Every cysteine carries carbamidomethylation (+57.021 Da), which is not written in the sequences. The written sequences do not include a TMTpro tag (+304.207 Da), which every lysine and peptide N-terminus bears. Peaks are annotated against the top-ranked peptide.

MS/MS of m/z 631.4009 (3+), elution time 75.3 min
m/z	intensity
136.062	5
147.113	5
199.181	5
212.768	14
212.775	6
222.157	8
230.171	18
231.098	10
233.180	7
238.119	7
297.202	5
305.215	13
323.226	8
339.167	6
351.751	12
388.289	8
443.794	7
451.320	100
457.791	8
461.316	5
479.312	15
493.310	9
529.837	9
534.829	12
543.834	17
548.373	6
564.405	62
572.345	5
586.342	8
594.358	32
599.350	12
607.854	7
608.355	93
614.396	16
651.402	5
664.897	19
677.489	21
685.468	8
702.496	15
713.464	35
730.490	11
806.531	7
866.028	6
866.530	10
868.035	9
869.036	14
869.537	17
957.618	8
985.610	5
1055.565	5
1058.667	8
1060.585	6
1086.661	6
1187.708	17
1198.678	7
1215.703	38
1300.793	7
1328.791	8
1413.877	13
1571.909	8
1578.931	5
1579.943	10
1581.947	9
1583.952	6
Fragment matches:
231.098  internal-TE
305.215  tag ion
451.320  y_1
457.791  b_6^2
461.316  b_1
493.310  b_7^2
534.829  b_8-18^2
543.834  b_8^2
564.405  y_2
599.350  b_9-18^2
608.355  b_9^2
614.396  b_3-17
664.897  b_10^2
677.489  y_3
702.496  a_4
713.464  b_4-17
730.490  b_4
806.531  y_4
957.618  a_7
985.610  b_7
1058.667  a_8
1086.661  b_8
1187.708  a_9
1198.678  b_9-17
1215.703  b_9
1300.793  y_10-18
1328.791  b_10
1413.877  y_11-18
Leading candidate: RIGVPSATEIIK
Estimated confidence: 99%
Runners-up: n/a
Share of listed intensity explained: 65% | Cleavages seen: 8 of 11 | Taxon: Mus musculus | Measured neutral mass: 1891.181 Da

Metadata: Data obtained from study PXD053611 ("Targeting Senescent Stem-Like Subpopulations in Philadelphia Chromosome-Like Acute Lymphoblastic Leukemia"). The sample originates from Mus musculus. Peptides were generated by digestion with trypsin. Instrument and fragmentation method: Q Exactive HF, HCD.